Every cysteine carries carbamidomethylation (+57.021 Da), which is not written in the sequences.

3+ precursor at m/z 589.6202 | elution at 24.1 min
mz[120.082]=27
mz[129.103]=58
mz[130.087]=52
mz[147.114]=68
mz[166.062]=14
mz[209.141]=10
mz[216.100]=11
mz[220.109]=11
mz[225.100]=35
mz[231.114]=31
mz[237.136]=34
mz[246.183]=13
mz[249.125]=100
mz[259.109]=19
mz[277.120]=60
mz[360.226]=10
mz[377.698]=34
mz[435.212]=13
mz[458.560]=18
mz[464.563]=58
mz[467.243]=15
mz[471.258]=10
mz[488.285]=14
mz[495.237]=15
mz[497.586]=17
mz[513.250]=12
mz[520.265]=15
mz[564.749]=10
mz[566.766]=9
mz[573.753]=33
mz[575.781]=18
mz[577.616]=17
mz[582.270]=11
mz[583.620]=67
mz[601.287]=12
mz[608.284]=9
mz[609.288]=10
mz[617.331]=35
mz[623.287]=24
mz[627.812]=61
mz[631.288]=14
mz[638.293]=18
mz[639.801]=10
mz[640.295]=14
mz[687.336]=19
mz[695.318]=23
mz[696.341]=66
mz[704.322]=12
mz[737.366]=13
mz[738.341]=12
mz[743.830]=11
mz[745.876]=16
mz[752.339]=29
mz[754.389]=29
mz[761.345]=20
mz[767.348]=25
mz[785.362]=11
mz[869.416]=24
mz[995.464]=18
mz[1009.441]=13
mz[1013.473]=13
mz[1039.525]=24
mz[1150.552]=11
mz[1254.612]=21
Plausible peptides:
  EFVHSQGLDHEQNVK (0.99)
Formula: C76H115N23O26
Precursor error: +0.2 ppm
Intensity explained: 83%
Bond coverage: 12 of 14
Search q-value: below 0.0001
Peaks accounted for:
  120.082 immonium F
  129.103 y1-H2O
  130.087 y1-NH3
  147.114 y1
  209.141 VH-CO internal
  216.100 SQ internal
  225.100 HS internal
  237.136 VH internal
  246.183 y2
  249.125 a2
  259.109 b2-H2O
  277.120 b2
  360.226 y3
  377.698 y6²⁺
  435.212 y7²⁺
  464.563 y12³⁺
  471.258 y4-NH3
  488.285 y4
  495.237 b4-H2O
  497.586 y13³⁺
  513.250 b4
  520.265 y9²⁺
  566.766 b10-H2O²⁺
  575.781 y10-NH3²⁺
  582.270 b5-H2O
  583.620 p-H2O³⁺
  617.331 y5
  627.812 y11²⁺
  631.288 b11-H2O²⁺
  640.295 b11²⁺
  687.336 y12-H2O²⁺
  695.318 b12-H2O²⁺
  696.341 y12²⁺
  704.322 b12²⁺
  737.366 y6-NH3
  745.876 y13²⁺
  752.339 b13-H2O²⁺
  754.389 y6
  761.345 b13²⁺
  767.348 b7-H2O
  785.362 b7
  869.416 y7
  995.464 b9-H2O
  1013.473 b9
  1039.525 y9
  1150.552 y10-NH3
  1254.612 y11

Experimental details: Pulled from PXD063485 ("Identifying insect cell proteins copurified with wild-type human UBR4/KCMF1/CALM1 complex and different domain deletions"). In terms of species, the sample is from Trichoplusia ni. Recorded for this sample: strain: High Five cells; material: purified recombinant human UBR4/KCMF1/CALM1 complex with copurified insect proteins; extract: HisTrap affinity and size-exclusion purification. Proteolysis: trypsin. Instrument = Orbitrap Exploris 480; fragmentation = HCD.